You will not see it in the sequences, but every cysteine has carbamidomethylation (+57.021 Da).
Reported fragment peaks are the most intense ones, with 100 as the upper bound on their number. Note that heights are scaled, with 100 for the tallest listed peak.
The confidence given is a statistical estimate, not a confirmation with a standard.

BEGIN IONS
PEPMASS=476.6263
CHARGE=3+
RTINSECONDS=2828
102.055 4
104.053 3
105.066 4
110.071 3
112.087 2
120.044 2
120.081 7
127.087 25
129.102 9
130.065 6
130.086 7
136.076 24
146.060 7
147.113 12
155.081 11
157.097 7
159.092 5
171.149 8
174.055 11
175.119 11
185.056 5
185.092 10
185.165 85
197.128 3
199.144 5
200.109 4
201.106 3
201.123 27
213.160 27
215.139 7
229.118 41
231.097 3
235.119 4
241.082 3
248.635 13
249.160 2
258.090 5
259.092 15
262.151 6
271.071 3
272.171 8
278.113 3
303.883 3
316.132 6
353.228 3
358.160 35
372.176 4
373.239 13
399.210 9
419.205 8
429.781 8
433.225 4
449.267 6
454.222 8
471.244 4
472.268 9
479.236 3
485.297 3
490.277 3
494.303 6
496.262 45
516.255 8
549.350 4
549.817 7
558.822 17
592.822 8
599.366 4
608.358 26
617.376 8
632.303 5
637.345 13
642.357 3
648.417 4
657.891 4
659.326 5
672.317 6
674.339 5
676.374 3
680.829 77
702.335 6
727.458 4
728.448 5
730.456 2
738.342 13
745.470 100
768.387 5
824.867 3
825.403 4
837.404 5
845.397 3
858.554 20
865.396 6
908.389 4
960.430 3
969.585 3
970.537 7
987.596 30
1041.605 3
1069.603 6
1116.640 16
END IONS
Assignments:
* 147.113 = y1
* 197.128 = y3^2
* 549.350 = y4
* 648.417 = y5
* 745.470 = y6
* 373.239 = y6^2
* 858.554 = y7
* 429.781 = y7^2
* 987.596 = y8
* 494.303 = y8^2
* 1116.640 = y9
* 558.822 = y9^2
* 608.358 = y10^2
* 657.891 = y11^2
* 213.160 = b2
* 129.102 = y1-18
* 130.086 = y1-17
* 728.448 = y6-17
* 969.585 = y8-18
* 485.297 = y8-18^2
* 549.817 = y9-18^2
* 185.165 = a2
* 353.228 = internal PVR
* 358.160 = internal VEE
* 372.176 = internal EEL
* 471.244 = internal VEEL
* 599.366 = internal PVRFV
* 102.055 = imm(E)
* 112.087 = imm(R-17)
* 120.081 = imm(F)
Candidates:
#1 LVVEELPVRFVK: 99%
Precursor mass error: +1.6 ppm
Taxon: Homo sapiens
Observed mass: 1426.857 Da

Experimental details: Taxonomy: Homo sapiens. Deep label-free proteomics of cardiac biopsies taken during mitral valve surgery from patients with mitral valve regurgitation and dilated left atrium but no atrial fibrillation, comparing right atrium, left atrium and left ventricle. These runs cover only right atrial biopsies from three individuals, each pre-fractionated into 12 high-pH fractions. Conditions of this sample: material: right atrium biopsy; clinical group: mitral valve regurgitation; fraction: 5. Protein cleavage by trypsin. These are HCD spectra acquired on Q Exactive.